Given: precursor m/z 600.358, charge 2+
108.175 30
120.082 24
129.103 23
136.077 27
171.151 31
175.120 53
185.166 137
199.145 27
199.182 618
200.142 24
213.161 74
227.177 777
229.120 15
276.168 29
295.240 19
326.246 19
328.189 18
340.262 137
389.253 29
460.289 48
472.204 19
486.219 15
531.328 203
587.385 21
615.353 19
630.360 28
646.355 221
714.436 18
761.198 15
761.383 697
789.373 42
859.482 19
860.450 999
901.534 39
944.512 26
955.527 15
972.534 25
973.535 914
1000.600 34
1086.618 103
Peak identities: 175.120: y1 | 276.168: y2 | 389.253: y3 | 460.289: y4 | 531.328: y5 | 646.355: y6 | 761.383: y7 | 860.450: y8 | 973.535: y9 | 1086.618: y10 | 227.177: b2 | 340.262: b3 | 955.527: y9-H2O | 199.182: a2 | 185.166: IV-CO internal | 213.161: IV internal | 326.246: LIV internal | 328.189: IVD internal
Possible sequences:
1) ILIVDDAAITR: confident
Modified residues: none | Chemical formula: C53H94N14O17 | Backbone bonds with an ion: 10 of 10 | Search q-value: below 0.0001 | Source protein: Response regulator (C3Y92_18240, A0A4P6HSA7) | Position in protein: 4-14

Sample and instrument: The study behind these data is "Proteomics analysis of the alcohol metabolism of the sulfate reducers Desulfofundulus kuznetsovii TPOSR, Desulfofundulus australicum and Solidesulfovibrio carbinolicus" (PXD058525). The sample: material: cells; genotype: wild type; treatment: electron donor: methanol; dose: 20 mM; medium: sulfate basal medium with cobalt and vitamin B12; time: mid-exponential phase. The peptides result from digestion with trypsin. Mass spectrometer Orbitrap Exploris 480, fragmentation HCD.